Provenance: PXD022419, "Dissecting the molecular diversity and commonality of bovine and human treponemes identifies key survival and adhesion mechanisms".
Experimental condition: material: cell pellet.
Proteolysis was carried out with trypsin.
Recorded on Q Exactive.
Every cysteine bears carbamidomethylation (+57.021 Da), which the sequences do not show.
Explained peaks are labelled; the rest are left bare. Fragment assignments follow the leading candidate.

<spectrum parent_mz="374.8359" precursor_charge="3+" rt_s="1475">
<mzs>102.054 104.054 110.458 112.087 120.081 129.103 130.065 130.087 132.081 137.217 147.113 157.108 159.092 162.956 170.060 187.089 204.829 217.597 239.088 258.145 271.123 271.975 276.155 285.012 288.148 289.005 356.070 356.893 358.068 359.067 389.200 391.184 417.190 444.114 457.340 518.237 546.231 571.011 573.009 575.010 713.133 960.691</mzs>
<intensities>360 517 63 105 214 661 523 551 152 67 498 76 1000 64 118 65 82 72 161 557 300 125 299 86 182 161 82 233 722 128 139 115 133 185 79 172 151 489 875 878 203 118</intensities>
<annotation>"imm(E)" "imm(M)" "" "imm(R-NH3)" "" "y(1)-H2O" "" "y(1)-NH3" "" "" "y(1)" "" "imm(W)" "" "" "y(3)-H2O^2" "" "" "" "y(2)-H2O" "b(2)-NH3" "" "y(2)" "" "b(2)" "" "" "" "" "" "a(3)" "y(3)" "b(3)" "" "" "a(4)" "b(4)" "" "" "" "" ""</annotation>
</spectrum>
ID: MREEWDEK
Estimated confidence: 0.99
Other possibilities: n/a
Molecular formula: C47H71N13O17S; Mass error: +4.2 ppm; Matched intensity: 49%; Cleavages seen: 6 of 7; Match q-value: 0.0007; Protein: CobW C-terminal domain-containing protein (HMPREF9195_02029, A0AA87TE72); Measured neutral mass: 1121.486 Da; Residues the ladder does not order: M1-R2